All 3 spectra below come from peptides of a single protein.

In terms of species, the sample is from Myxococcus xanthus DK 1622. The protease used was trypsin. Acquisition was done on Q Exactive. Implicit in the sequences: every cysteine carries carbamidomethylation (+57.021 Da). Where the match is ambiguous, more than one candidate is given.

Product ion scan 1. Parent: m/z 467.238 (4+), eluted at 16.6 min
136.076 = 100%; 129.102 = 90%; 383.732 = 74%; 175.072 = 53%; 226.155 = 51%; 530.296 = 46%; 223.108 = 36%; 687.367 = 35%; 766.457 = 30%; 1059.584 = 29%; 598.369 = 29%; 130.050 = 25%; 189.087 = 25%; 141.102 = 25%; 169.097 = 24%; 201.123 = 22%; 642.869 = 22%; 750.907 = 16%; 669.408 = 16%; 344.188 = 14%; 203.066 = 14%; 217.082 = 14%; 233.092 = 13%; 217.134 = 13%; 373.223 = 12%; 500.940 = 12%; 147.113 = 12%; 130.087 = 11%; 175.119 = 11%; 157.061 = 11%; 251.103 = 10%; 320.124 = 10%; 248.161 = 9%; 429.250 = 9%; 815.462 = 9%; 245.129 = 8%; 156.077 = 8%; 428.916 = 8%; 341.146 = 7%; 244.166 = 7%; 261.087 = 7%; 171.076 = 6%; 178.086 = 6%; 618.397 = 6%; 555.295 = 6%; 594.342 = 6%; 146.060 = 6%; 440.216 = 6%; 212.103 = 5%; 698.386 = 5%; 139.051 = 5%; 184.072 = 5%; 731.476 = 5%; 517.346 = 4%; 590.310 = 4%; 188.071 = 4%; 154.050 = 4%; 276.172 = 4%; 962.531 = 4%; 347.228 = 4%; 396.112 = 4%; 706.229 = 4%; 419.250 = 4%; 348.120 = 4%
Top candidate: DSYSEPKPFKPNEVTK
Confidence in the match: very high
Annotation:
147.113: y1
248.161: y2
347.228: y3
590.310: y5
687.367: y6
344.188: y6^2
815.462: y7
962.531: y8
1059.584: y9
530.296: y9^2
594.342: y10^2
642.869: y11^2
428.916: y11^3
750.907: y13^2
500.940: y13^3
555.295: y14^3
203.066: b2
129.102: y1-18
130.087: y1-17
698.386: y12-18^2
348.120: b3-18
175.072: a2
341.146: int(PNE)
373.223: int(KPF)
440.216: int(PNEV)
598.369: int(PKPFK)
136.076: Imm-Y
429.250: y11^3 M+1

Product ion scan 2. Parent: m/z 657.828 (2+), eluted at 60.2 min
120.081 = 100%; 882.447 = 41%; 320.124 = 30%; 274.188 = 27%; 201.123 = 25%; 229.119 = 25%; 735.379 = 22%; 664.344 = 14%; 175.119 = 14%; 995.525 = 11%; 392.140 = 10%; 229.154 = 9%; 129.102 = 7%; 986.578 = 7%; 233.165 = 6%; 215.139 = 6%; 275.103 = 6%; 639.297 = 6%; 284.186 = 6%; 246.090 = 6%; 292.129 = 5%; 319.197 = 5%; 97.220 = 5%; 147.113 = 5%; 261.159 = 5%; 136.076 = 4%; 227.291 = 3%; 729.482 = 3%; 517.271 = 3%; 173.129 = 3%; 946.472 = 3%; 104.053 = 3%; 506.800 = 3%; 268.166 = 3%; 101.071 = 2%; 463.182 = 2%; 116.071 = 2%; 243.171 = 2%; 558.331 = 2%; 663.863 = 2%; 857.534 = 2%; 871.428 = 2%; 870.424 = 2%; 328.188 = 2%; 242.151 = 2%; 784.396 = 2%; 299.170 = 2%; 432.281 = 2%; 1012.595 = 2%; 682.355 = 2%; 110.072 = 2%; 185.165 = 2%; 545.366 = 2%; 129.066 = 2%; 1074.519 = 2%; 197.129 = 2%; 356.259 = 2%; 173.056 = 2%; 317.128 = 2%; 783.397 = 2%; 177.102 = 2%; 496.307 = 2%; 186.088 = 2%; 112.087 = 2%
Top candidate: DGFIFAFQDVR
Confidence in the match: very high
Annotation:
175.119: y1
274.188: y2
517.271: y4
664.344: y5
735.379: y6
882.447: y7
995.525: y8
173.056: b2
320.124: b3
292.129: a3
233.165: int(FI-28)
261.159: int(FI)
101.071: Imm-Q
112.087: Imm-R-17
120.081: Imm-F

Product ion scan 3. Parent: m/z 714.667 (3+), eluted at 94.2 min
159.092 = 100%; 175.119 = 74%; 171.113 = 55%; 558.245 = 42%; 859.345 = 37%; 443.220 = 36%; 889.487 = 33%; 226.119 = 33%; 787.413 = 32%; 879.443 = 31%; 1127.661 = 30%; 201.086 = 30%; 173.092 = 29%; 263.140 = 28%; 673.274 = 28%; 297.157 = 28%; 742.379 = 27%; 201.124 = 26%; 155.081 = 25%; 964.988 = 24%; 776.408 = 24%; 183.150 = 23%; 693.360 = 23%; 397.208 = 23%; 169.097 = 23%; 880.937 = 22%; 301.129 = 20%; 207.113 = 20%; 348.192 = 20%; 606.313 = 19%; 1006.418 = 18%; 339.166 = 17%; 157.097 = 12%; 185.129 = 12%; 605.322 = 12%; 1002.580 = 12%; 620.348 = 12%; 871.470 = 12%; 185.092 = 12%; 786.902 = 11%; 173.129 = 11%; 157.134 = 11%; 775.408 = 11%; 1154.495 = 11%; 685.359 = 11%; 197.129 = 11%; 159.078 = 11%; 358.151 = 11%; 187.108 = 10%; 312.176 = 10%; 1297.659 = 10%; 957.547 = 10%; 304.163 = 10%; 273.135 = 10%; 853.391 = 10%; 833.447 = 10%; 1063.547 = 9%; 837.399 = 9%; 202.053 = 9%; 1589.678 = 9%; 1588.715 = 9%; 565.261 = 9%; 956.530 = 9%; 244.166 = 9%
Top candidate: AVSPQAPIADWFWDDMHR
Confidence in the match: very high
Annotation:
175.119: y1
312.176: y2
443.220: y3
558.245: y4
673.274: y5
859.345: y6
1006.418: y7
1588.715: y12
171.113: b2
297.157: int(PQA)
397.208: int(PIAD)
159.092: Imm-W

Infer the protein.
Hydrolase, CocE/NonD family (MXAN_3810, Q1D5T1).

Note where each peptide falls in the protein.
DGFIFAFQDVR (110-120), AVSPQAPIADWFWDDMHR (194-211), DSYSEPKPFKPNEVTK (554-569).

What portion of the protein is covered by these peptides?
7% (45 of 645 residues).